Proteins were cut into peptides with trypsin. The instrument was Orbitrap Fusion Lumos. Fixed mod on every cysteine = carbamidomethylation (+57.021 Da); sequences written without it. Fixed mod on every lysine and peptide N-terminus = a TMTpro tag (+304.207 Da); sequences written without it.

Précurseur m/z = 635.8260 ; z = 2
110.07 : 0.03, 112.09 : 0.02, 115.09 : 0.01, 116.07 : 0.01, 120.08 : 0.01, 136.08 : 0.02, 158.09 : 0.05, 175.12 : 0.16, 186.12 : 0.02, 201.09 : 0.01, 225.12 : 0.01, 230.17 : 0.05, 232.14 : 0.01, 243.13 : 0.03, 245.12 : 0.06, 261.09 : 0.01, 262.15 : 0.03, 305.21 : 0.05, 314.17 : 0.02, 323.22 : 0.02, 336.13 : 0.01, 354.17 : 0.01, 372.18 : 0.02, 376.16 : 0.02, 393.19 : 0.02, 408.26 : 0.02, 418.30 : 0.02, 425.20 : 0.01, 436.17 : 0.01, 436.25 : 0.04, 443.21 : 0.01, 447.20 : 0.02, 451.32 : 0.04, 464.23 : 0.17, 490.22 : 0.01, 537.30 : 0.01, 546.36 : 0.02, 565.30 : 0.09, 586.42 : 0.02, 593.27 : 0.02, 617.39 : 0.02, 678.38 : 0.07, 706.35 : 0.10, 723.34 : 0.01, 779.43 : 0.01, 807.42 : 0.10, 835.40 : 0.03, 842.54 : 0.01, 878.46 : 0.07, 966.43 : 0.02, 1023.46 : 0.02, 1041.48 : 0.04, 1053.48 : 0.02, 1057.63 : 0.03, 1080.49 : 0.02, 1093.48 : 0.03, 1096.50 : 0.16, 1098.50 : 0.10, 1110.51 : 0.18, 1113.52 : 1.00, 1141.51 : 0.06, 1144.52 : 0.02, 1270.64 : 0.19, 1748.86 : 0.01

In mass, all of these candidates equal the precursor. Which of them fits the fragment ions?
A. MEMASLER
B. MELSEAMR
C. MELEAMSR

Candidate C.

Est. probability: 99%
Annotated peaks: y1 175.12, y2 262.15, y3 393.19, y4 464.23, y5 593.27, y6 706.35, y7 835.40, b1 436.25, b2 565.30, b3 678.38, b4 807.42, b5 878.46, y1-NH3 158.09, y2-NH3 245.12, y3-NH3 376.16, y4-NH3 447.20, a1 408.26, a2 537.30, a4 779.43, precursor 1270.64, internal-LEA 314.17, internal-ELE-H2O 354.17, internal-ELE 372.18, internal-ELEA 443.21, immonium R-NH3 112.09, tag ion 305.21